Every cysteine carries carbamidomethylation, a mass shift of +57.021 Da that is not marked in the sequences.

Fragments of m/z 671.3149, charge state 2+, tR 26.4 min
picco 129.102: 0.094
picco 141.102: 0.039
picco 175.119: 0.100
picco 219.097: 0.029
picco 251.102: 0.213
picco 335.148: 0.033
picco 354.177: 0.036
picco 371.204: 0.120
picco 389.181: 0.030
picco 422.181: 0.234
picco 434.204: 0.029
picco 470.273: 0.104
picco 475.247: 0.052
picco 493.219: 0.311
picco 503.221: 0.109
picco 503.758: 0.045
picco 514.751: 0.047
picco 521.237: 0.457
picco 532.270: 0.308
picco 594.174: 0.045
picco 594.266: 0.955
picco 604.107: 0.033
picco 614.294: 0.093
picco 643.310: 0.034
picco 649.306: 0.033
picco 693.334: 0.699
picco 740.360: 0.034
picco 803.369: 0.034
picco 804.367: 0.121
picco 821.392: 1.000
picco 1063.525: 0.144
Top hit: DYK(+114.04)QVTASCR (0.99)
Modifications: a diglycine remnant of ubiquitin on K3 | Formula: C54H88N18O20S | Share of listed intensity explained: 87% | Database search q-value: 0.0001 | Residues whose order the peaks leave open: D1-Y2
Fragment annotation: y1 175.119; y2 335.148; y3 422.181; y4 493.219; y5 594.266; y6 693.334; y7 821.392; y8 1063.525; y8++ 532.270; b3 521.237; y7-NH3 804.367; b3-H2O 503.221; a2 251.102; K(+114.04)Q internal 371.204; K(+114.04)QV internal 470.273

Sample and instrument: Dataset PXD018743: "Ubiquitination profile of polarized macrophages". The sample originates from Mus musculus. The study profiles protein ubiquitination in mouse macrophages polarized by different stimuli. Macrophages treated with PBS (control), LPS (pro-inflammatory) or IL-4 (alternative stimulation) were subjected to ubiquitin-remnant (K-ε-GG) peptide enrichment and label-free LC-MS/MS, one run per condition. Recorded for this sample: material: macrophages; treatment: vehicle (PBS); extract: K-ε-GG ubiquitin remnant peptide enrichment. Protease: trypsin. Instrument: Q Exactive (fragmentation by HCD).